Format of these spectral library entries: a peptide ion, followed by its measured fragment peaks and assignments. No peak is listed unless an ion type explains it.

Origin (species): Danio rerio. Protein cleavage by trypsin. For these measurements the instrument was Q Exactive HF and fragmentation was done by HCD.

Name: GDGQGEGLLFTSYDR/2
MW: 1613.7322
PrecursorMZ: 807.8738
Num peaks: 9
175.119 68 y1
340.125 20 b4-H2O
540.238 29 y4
641.291 59 y5
788.361 72 y6
901.454 86 y7
1071.551 100 y9
1200.583 23 y10
1257.609 64 y11
Match probability: 0.99